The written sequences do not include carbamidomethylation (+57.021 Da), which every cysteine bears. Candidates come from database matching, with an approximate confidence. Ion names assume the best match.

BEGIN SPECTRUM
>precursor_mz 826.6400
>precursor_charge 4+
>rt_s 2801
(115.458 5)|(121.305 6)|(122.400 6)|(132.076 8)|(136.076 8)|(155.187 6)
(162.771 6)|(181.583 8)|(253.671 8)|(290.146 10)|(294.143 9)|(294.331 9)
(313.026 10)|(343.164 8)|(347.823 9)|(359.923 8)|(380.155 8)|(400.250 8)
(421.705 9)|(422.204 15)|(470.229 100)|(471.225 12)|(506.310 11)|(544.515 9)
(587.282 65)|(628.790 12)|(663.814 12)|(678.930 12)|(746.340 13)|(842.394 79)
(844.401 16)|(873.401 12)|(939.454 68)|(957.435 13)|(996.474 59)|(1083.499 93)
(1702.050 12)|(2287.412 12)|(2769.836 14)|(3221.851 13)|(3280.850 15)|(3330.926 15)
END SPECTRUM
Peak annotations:
- 290.146: y2 +DR
- 587.282: y5 +PAE
- 294.143: y5^2
- 939.454: y9
- 470.229: y9^2
- 996.474: y10 +G
- 1083.499: y11 +S
- 842.394: b7
- 421.705: b7^2
- 746.340: b13^2
- 628.790: b11-17^2
- 663.814: b12-18^2
- 873.401: b16-17^2
- 422.204: b7^2 isotope
Best hit: NQDEINKNVMSAFGLTDDQVSGPPSAPAEDR selected as M+1 - tentative

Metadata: The sample was sourced from Homo sapiens. Enzyme: trypsin. Fragmentation = HCD.